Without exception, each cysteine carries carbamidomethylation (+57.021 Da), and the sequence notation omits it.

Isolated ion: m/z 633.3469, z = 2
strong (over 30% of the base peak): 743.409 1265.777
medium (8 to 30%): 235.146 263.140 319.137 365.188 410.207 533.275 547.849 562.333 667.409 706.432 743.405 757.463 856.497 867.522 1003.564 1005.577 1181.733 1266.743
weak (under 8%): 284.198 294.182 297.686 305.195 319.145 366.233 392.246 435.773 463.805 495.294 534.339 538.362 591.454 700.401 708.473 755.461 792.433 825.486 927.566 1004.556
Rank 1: VYFLPITLHY, almost certain
Monoisotopic mass: 1264.6856 Da
Matched intensity: 45%
Bond coverage: 5 of 9
Precursor neutral mass: 1264.679 Da
Termini: one end was not made by the enzyme
Ions assigned: 743.41 y6+, 562.33 internal PITLH, 856.50 y7+, 263.14 b2+, 410.21 b3+, 533.28 y4+, 1003.56 y8+, 235.15 a2+, 319.14 y2+

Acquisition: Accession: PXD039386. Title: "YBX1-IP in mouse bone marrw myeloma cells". The sample derives from Mus musculus. Sample details: material: bone marrow myeloma cells; treatment: immunoprecipitation with anti-YBX1 antibody; extract: YBX1 immunoprecipitate, in-gel trypsin digest. The sample was digested using trypsin. Instrument: Q Exactive HF; fragmentation: CID.